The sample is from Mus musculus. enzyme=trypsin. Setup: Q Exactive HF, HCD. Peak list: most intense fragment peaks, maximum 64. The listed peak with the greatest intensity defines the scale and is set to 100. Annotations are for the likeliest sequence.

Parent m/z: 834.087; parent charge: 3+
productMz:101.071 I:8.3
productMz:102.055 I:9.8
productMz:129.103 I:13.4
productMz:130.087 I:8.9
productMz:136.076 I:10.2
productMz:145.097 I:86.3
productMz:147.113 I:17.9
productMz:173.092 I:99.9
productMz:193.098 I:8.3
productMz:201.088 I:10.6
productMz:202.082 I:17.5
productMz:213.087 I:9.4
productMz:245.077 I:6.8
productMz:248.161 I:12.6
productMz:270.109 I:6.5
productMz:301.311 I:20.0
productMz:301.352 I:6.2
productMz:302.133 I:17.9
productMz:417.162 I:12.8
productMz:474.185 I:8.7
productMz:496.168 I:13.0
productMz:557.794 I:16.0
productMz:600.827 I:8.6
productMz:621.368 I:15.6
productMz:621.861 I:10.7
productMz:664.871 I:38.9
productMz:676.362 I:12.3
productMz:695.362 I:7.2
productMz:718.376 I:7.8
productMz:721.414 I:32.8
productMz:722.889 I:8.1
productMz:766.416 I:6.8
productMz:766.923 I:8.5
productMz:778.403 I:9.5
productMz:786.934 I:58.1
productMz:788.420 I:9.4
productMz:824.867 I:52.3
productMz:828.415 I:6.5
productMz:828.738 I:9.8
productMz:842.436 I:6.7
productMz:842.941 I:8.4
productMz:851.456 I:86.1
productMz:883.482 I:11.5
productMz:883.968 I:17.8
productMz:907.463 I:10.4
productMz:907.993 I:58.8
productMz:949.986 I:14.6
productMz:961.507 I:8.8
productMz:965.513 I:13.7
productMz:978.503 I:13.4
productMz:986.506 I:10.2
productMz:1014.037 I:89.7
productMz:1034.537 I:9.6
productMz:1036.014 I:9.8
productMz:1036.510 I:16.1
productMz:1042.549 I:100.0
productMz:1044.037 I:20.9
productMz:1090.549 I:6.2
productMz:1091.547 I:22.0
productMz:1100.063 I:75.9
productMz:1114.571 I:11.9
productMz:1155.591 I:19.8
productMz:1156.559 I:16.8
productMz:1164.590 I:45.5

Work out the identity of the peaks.
y1 147.113, y12^2 664.871, y13^2 721.414, y14^2 786.934, y15^2 851.456, y16^2 907.993, y17^2 965.513, y18^2 1014.037, y19^2 1042.549, y20^2 1100.063, y21^2 1164.590, b2 173.092, b3 302.133, b4 417.162, b5 474.185, y1-H2O 129.103, y1-NH3 130.087, y15-NH3^2 842.941, y20-NH3^2 1091.547, a2 145.097, prec-NH3^3 828.415, internal AE 201.088, internal PD 213.087, internal ED 245.077, internal DGP 270.109, Imm-Q 101.071, Imm-E 102.055

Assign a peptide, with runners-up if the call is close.
TAEDGPDLEMLSGQERVALANRK
Estimated probability: 99%
Competing matches: nothing close